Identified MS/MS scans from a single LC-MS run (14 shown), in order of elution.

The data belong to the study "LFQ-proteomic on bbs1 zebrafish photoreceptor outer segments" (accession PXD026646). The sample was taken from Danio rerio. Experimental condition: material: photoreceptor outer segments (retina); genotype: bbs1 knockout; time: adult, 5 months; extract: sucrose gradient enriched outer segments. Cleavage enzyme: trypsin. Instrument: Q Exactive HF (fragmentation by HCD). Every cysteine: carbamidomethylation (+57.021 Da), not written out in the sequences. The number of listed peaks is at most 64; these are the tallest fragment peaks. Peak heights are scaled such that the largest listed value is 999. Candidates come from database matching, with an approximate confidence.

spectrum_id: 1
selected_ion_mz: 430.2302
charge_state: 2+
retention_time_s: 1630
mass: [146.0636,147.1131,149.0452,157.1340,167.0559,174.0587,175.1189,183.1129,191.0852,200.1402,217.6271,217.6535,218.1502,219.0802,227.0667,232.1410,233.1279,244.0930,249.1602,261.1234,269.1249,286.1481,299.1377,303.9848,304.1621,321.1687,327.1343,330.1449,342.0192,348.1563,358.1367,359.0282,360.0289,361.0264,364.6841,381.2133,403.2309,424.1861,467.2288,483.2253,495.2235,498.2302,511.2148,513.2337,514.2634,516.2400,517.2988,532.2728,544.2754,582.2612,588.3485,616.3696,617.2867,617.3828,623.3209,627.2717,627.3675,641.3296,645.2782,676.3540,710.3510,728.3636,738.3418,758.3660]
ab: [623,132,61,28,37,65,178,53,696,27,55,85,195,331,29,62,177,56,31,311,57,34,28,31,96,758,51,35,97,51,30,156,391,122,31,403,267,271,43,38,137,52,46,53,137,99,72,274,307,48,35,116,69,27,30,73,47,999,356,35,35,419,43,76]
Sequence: DQVDALAK
P(correct): 0.90
Elemental formula: C36H62N10O14
Protein: Dehydrogenase/reductase SDR family member 6 (bdh2, Q561X9)
Observed mass: 858.446 Da
Assigned peaks: y1+ at 147.1131, y2-H2O+ at 200.1402, y2+ at 218.1502, b2-NH3+ at 227.0667, b2+ at 244.0930, b5-H2O+ at 511.2148, y5+ at 517.2988, y6+ at 616.3696
Further peaks fit a co-eluting peptide: MSPYYAK [z=2] - b2+ at 219.0802, y3+ at 381.2133, y4+ at 544.2754, y5+ at 641.3296, y6+ at 728.3636

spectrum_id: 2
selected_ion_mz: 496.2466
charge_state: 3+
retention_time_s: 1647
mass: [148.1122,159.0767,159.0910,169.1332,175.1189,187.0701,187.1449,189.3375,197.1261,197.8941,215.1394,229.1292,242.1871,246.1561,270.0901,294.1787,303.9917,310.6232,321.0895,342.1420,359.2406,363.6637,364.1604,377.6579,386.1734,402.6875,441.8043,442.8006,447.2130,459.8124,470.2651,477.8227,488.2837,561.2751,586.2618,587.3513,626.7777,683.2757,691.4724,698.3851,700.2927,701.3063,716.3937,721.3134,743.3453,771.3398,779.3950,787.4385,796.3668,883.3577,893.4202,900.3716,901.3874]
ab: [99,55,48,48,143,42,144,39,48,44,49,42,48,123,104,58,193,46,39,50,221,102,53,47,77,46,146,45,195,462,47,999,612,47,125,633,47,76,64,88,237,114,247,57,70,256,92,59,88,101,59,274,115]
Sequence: ADRQDNAEVEIAR
P(correct): 0.99
Elemental formula: C59H99N21O24
Protein: cAMP-dependent protein kinase type II-alpha regulatory subunit (prkar2aa, A9C3T0)
Observed mass: 1485.718 Da
Assigned peaks: a2+ at 159.0767, y1+ at 175.1189, b2+ at 187.0701, y2-NH3+ at 229.1292, y2+ at 246.1561, y5++ at 294.1787, b6-NH3++ at 342.1420, y3+ at 359.2406, b7-NH3++ at 377.6579, b7++ at 386.1734, y4+ at 488.2837, b5+ at 586.2618, y5+ at 587.3513, b6-NH3+ at 683.2757, y6-H2O+ at 698.3851, b6+ at 700.2927, y6+ at 716.3937, a7+ at 743.3453, b7+ at 771.3398, y7+ at 787.4385, b8-NH3+ at 883.3577, b8+ at 900.3716

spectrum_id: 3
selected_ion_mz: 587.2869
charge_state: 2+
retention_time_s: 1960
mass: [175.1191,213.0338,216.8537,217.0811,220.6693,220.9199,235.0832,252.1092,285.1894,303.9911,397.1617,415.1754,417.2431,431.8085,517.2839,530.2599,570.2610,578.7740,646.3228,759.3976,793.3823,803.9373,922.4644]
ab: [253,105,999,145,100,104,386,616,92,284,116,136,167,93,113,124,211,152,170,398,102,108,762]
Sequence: NHYLNDIER
P(correct): 0.99
Elemental formula: C50H76N16O17
Protein: long-chain-fatty-acid--CoA ligase (acsl4a, Q6PFP1)
Observed mass: 1172.559 Da
Assigned peaks: y1+ at 175.1191, b2-NH3+ at 235.0832, b2+ at 252.1092, b3-H2O+ at 397.1617, b3+ at 415.1754, y3+ at 417.2431, y8++ at 530.2599, parent-NH3++ at 578.7740, y5+ at 646.3228, y6+ at 759.3976, y7+ at 922.4644

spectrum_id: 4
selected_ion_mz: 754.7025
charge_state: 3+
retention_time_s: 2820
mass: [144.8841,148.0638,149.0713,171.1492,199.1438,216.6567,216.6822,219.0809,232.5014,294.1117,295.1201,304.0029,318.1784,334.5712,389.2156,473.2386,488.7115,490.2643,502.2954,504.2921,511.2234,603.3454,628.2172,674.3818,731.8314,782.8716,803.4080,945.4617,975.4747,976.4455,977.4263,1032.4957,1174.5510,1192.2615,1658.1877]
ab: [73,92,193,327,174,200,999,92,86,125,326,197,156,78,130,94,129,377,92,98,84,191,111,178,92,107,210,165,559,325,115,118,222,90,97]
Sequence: VVPHAPNTQDDLGDEAITANGK
P(correct): 0.90
Elemental formula: C95H152N28O36
Protein: Uncharacterized protein isoform X1 (LOC141380947, A0AC58IY22)
Observed mass: 2261.086 Da
Assigned peaks: a2+ at 171.1492, b2+ at 199.1438, y3+ at 318.1784, y4+ at 389.2156, y5-NH3+ at 473.2386, y5+ at 490.2643, b5+ at 504.2921, y6+ at 603.3454, y7+ at 674.3818, y10+ at 975.4747, y20++ at 1032.4957, b11+ at 1174.5510

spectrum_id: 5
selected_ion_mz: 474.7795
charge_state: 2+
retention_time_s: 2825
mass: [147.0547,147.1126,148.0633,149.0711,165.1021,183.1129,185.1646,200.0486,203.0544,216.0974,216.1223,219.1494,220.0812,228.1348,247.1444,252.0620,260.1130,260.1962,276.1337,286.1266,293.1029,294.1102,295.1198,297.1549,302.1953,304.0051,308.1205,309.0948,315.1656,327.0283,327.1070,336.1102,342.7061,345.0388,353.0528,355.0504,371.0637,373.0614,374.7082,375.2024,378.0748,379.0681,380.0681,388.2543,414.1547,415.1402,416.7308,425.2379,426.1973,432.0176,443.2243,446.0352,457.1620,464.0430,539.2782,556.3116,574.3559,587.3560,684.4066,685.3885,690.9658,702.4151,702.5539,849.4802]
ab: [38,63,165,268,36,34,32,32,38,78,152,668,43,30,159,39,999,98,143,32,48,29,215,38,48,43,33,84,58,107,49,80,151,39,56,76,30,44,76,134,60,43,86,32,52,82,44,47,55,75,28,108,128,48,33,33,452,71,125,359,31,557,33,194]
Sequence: VFQVSQIK
P(correct): 0.99
Elemental formula: C44H73N11O12
Protein: Synaptic vesicle glycoprotein 2Ba (sv2ba, A2RV23)
Observed mass: 947.544 Da
Assigned peaks: y1+ at 147.1126, int SQ at 216.0974, a2+ at 219.1494, int QV at 228.1348, b2+ at 247.1444, y2+ at 260.1962, int FQ at 276.1337, int QVS-H2O at 297.1549, int QVS at 315.1656, y6-H2O++ at 342.7061, b3+ at 375.2024, y3+ at 388.2543, y7-NH3++ at 416.7308, int QVSQ at 443.2243, y5+ at 574.3559, y6-H2O+ at 684.4066, y6-NH3+ at 685.3885, y6+ at 702.4151, y7+ at 849.4802

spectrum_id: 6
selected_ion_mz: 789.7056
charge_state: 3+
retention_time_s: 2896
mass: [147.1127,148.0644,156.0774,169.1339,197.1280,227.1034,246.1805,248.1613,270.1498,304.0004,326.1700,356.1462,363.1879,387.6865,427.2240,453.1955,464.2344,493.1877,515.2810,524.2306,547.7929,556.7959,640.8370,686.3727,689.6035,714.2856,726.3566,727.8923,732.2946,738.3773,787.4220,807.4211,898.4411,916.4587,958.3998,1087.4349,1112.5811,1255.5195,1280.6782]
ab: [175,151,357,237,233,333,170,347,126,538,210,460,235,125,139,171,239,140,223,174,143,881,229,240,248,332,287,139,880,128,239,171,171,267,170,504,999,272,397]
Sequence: YHSESQPEEPAPVETPVDEVK
P(correct): 0.90
Elemental formula: C103H155N25O39
Protein: Glucosidase 2 subunit beta (prkcsh, A0A8M2BBI5)
Observed mass: 2366.095 Da
Assigned peaks: y1+ at 147.1127, int PV-CO at 169.1339, int PV at 197.1280, int PE at 227.1034, y2+ at 246.1805, int PVE at 326.1700, int PEE at 356.1462, int PEEP at 453.1955, y10-H2O++ at 547.7929, y10++ at 556.7959, y12++ at 640.8370, y6+ at 686.3727, b6-H2O+ at 714.2856, b6+ at 732.2946, y7+ at 787.4220, y8-H2O+ at 898.4411, y8+ at 916.4587, b8+ at 958.3998, b9+ at 1087.4349, y10+ at 1112.5811, b11+ at 1255.5195, y12+ at 1280.6782

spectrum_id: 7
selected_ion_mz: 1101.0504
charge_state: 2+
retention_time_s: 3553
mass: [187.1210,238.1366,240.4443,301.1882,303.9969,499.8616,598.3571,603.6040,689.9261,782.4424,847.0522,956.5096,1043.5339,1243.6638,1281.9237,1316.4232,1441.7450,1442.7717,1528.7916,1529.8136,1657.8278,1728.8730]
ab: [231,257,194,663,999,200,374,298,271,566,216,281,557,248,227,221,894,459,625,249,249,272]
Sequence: NLGSTAESPTSLSSSPSPLSPGK
P(correct): 0.90
Elemental formula: C92H153N25O37
Protein: Microtubule-associated protein (map4l, A0A8M2BJ02)
Observed mass: 2200.086 Da
Assigned peaks: y3+ at 301.1882, y6+ at 598.3571, y8+ at 782.4424, y10+ at 956.5096, y11+ at 1043.5339, y13+ at 1243.6638, y15+ at 1441.7450, y16+ at 1528.7916, y17+ at 1657.8278, y18+ at 1728.8730

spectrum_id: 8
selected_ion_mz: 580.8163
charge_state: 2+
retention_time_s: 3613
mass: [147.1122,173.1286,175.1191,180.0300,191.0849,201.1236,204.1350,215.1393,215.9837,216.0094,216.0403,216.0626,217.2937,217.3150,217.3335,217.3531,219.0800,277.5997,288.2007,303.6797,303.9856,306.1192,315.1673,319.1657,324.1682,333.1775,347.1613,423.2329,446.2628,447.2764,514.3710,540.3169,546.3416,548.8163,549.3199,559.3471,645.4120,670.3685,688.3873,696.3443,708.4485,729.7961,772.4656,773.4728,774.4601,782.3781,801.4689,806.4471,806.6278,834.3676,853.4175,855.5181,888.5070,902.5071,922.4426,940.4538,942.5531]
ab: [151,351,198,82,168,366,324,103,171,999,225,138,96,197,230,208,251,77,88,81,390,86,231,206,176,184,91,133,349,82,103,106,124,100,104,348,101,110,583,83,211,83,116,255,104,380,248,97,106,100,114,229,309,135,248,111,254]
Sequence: M(ox)ASFGHILLR
P(correct): 0.90
Elemental formula: C52H85N15O13S
Protein: Solute carrier family 7 member 3a (slc7a3a, F1R9X0)
Observed mass: 1159.618 Da
Assigned peaks: y1+ at 175.1191, a2+ at 191.0849, b2+ at 219.0800, y2+ at 288.2007, y4+ at 514.3710, parent-CH4SO++ at 548.8163, parent-CH4SO++ isotope at 549.3199, b7-CH4SO+ at 696.3443, y6+ at 708.4485, y7+ at 855.5181, y8+ at 942.5531
Further peaks fit a co-eluting peptide: VSHVSTGGGASLELLEGK [z=3] - y1+ at 147.1122, y2+ at 204.1350, b3+ at 324.1682, y3+ at 333.1775, b4+ at 423.2329, y4+ at 446.2628, y5+ at 559.3471, y6+ at 688.3873, b9+ at 782.3781, y7+ at 801.4689, b10+ at 853.4175, y8+ at 888.5070, b11+ at 940.4538

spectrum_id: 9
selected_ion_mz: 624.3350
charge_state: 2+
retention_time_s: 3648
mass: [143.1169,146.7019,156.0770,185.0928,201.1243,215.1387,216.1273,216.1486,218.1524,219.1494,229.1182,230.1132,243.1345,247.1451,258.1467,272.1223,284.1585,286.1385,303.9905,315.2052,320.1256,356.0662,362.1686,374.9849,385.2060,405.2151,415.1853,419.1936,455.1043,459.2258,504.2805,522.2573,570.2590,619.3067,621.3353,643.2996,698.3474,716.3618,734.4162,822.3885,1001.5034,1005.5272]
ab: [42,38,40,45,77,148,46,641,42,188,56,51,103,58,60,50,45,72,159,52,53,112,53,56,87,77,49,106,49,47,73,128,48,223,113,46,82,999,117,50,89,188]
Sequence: LEGDVLFQQAK
P(correct): 0.99
Elemental formula: C56H90N14O18
Observed mass: 1246.655 Da
Assigned peaks: y2-NH3+ at 201.1243, a2+ at 215.1387, y2+ at 218.1524, b2+ at 243.1345, b4+ at 415.1853, y5+ at 621.3353, y6+ at 734.4162, y9+ at 1005.5272
Further peaks fit a co-eluting peptide: VFDGIPPPYDK [z=2] - b2+ at 247.1451, b3+ at 362.1686, b4+ at 419.1936, y4+ at 522.2573, y5+ at 619.3067, y6+ at 716.3618

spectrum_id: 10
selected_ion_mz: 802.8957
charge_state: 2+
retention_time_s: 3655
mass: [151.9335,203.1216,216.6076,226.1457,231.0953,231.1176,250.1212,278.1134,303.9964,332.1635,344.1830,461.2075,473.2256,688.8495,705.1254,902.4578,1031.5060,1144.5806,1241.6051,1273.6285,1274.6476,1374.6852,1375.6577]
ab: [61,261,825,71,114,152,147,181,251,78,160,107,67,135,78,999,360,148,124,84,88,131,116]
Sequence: MVTELEPEVSEVSR
P(correct): 0.90
Elemental formula: C67H113N17O26S
Protein: Protein RD3-like (LOC100149591, E7F1M8)
Observed mass: 1603.777 Da
Assigned peaks: a2+ at 203.1216, b2+ at 231.1176, b3+ at 332.1635, int TEL at 344.1830, b4+ at 461.2075, int TELE at 473.2256, y8+ at 902.4578, y9+ at 1031.5060, y10+ at 1144.5806, y11+ at 1273.6285, y12+ at 1374.6852

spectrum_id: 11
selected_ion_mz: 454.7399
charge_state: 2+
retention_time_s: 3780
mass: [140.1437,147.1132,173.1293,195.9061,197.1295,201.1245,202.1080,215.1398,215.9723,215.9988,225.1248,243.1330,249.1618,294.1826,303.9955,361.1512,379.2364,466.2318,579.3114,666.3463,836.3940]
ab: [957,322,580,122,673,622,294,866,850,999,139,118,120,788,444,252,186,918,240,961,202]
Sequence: EISLGDFK
P(correct): 0.99
Elemental formula: C41H65N9O14
Protein: Thioredoxin-dependent peroxide reductase, mitochondrial (prdx3, Q5BJB9)
Observed mass: 907.465 Da
Assigned peaks: y1+ at 147.1132, int IS-CO at 173.1293, int IS at 201.1245, a2+ at 215.1398, b2-H2O+ at 225.1248, b2+ at 243.1330, y2+ at 294.1826, y4+ at 466.2318, y5+ at 579.3114, y6+ at 666.3463

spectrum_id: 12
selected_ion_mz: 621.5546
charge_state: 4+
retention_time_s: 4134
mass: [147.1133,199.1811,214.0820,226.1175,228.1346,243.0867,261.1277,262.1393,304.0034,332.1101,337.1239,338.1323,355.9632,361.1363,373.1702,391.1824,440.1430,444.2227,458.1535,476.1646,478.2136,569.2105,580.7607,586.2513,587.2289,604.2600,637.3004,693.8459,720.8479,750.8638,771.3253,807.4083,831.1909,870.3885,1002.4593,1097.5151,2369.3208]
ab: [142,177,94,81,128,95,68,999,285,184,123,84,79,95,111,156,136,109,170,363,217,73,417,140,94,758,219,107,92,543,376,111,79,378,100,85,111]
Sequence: RATDPDDVINLIPACEREENR
P(correct): 0.90
Elemental formula: C101H167N33O38S
Protein: Synaptophysin b (sypb, B0S6H6)
Observed mass: 2482.189 Da
Assigned peaks: int IN at 228.1346, b5-H2O++ at 262.1393, b4+ at 444.2227, y9++ at 580.7607, y10++ at 637.3004, y11++ at 693.8459, y12++ at 750.8638, b7+ at 771.3253, y13++ at 807.4083, b8+ at 870.3885, b10+ at 1097.5151

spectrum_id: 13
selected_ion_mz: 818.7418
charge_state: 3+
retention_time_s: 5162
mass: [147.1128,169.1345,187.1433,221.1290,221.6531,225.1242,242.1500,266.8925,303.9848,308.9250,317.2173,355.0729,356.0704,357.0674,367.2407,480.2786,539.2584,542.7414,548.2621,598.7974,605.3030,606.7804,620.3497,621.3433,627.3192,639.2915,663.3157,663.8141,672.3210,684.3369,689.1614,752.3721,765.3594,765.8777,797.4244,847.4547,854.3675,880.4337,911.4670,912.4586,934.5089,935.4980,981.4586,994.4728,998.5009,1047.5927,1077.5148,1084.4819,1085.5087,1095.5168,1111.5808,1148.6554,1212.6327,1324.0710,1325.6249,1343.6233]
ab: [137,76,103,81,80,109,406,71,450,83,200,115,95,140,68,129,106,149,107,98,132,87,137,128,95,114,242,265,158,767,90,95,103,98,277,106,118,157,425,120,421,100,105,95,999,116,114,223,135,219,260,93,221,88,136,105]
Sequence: LQPHEFQGGTFTISNLGM(ox)YGIK
P(correct): 0.99
Elemental formula: C111H168N28O33S
Protein: Acetyltransferase component of pyruvate dehydrogenase complex (dlat, Q804C3)
Observed mass: 2453.204 Da
Assigned peaks: y1+ at 147.1128, b2-NH3+ at 225.1242, b2+ at 242.1500, y3+ at 317.2173, y4+ at 480.2786, b10-H2O++ at 539.2584, b10++ at 548.2621, b5+ at 605.3030, y5+ at 627.3192, int PHEFQ at 639.2915, b12-H2O++ at 663.3157, b12-NH3++ at 663.8141, b12++ at 672.3210, y6+ at 684.3369, b6+ at 752.3721, y7+ at 797.4244, b7+ at 880.4337, y8+ at 911.4670, y9-NH3+ at 981.4586, b9+ at 994.4728, y9+ at 998.5009, b10-H2O+ at 1077.5148, b10+ at 1095.5168, y10+ at 1111.5808, y11+ at 1212.6327, b12-H2O+ at 1325.6249, b12+ at 1343.6233

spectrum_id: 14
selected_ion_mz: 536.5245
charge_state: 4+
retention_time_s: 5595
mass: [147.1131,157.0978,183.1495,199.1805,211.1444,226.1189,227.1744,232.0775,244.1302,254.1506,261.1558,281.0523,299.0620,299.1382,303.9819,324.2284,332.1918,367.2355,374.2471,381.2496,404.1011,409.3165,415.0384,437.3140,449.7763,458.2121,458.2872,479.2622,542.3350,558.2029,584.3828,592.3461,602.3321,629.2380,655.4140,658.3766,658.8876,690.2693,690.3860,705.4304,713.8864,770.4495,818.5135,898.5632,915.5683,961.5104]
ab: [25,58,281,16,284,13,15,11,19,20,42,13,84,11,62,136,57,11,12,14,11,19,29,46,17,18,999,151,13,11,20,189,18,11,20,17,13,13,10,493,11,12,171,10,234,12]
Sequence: ACYYAAQIIQGLEHLHQK
P(correct): 0.90
Elemental formula: C96H147N27O27S
Protein: G protein-coupled receptor kinase (grk1a, Q1XHM0)
Observed mass: 2142.069 Da
Assigned peaks: y1+ at 147.1131, b2+ at 232.0775, b4+ at 558.2029, b5+ at 629.2380, y11++ at 658.3766, y12-NH3++ at 713.8864, y8+ at 961.5104
Further peaks fit a co-eluting peptide: GVPLLIFANK [z=2] - b2+ at 157.0978, b3+ at 254.1506, y2+ at 261.1558, y3+ at 332.1918, b4+ at 367.2355, y4+ at 479.2622, y5+ at 592.3461, y6+ at 705.4304, y7+ at 818.5135, y8+ at 915.5683